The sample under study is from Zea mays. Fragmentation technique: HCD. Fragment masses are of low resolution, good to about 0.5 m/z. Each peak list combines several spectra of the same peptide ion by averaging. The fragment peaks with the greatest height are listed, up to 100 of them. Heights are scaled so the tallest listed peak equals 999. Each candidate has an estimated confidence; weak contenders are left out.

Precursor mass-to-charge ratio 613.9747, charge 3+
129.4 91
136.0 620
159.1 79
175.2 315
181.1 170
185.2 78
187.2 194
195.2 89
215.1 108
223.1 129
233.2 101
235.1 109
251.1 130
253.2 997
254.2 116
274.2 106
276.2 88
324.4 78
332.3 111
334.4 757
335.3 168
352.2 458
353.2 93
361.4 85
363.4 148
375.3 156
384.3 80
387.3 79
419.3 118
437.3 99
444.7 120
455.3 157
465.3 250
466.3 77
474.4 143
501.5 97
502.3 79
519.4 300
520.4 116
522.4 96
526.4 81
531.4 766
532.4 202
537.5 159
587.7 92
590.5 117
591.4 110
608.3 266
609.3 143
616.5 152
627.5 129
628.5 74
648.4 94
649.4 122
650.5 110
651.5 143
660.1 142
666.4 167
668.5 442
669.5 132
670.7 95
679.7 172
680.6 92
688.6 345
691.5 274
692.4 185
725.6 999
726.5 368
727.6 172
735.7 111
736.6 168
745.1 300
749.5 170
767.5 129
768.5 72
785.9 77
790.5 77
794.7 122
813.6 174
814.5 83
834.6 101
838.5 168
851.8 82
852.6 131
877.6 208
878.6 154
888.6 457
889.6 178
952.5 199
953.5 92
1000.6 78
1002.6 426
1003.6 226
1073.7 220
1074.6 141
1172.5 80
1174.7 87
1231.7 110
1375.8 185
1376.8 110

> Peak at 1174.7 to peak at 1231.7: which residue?
A difference of 57.0 is observed; it matches glycine (G), residue mass 57.0.

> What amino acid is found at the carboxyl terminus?
Arginine, R.

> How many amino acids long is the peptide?
Its length is 18 residues.

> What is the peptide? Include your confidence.
HDVLGSGTANYGHGSIVR, confident, 99%

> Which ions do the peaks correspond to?
y7 (725.6); b2 (253.2); y5 (531.4); imm. Y (136.0); b3 (352.2); y8 (888.6); y6 (668.5); y9 (1002.6); y7 isotope (726.5); y14^2 (688.6); y1 (175.2); y15^2 (745.1); b4 (465.3); y9 isotope (1003.6); y10 (1073.7); y5 isotope (532.4); b10 (952.5); y14 (1375.8); y8 isotope (889.6); b9 (838.5); b7 (666.4); y10^2 (537.5); y12^2 (616.5); y7^2 (363.4); y4 (474.4); y13^2 (660.1); y10 isotope (1074.6); y6 isotope (669.5); b8 (767.5); y16^2 (794.7); y12 (1231.7); y14 isotope (1376.8); b2-18 (235.1); y2 (274.2); b4^2 (233.2); a4 or b13^3 (437.3); b5 (522.4); b7-18 (648.4); b3 isotope (353.2); b10 isotope (953.5); y11 (1174.7); b8^2 (384.3); y3 (387.3); a3 (324.4); b4 isotope (466.3); b8 isotope (768.5)

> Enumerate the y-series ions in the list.
y1, y2, y3, y4, y5, y6, y7, y8, y9, y10, y11, y12, y13, y14, y15 and y16.

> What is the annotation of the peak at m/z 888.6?
The peak at m/z 888.6 is assigned to y8, which represents the last 8 residues (YGHGSIVR), charge 1+.

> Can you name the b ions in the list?
b2, b3, b4, b5, b7, b8, b9 and b10.

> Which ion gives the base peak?
At m/z 725.6 the ion is y7, which denotes the last 7 residues (GHGSIVR), charge 1+.